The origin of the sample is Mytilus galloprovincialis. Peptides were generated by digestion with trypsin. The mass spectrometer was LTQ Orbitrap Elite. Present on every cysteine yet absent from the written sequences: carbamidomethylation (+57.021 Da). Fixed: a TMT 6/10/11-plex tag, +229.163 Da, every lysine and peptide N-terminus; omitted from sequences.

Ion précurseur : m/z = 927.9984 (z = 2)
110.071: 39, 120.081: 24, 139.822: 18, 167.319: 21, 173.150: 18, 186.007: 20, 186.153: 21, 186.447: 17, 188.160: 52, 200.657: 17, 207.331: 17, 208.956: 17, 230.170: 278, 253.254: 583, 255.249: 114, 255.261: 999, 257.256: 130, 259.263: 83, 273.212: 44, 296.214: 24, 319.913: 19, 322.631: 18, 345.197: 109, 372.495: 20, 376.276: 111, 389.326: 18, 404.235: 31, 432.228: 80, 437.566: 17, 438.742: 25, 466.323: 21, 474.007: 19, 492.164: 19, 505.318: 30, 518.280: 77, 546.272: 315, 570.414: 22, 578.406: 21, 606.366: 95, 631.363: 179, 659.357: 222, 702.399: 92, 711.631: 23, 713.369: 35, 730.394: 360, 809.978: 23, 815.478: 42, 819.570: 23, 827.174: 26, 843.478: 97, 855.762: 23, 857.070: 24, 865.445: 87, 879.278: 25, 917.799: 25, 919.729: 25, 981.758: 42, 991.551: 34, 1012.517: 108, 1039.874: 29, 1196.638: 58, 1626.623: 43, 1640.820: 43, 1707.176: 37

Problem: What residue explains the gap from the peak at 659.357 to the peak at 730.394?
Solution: The difference is 71.037, which corresponds to alanine (A), residue mass 71.037.

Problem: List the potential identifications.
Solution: DSNLALFGSDTEK (0.99)

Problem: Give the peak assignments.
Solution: 730.394 -> b5, 546.272 -> b3, 230.170 -> intact tag, 659.357 -> b4, 631.363 -> a4, 376.276 -> y1, 345.197 -> b1, 1012.517 -> y7, 843.478 -> b6, 606.366 -> y3, 702.399 -> a5, 865.445 -> y6, 432.228 -> b2, 518.280 -> a3, 1196.638 -> y9, 815.478 -> a6, 713.369 -> b5-17, 404.235 -> a2, 505.318 -> y2, 120.081 -> imm(F)

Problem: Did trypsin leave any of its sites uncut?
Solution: No site was missed.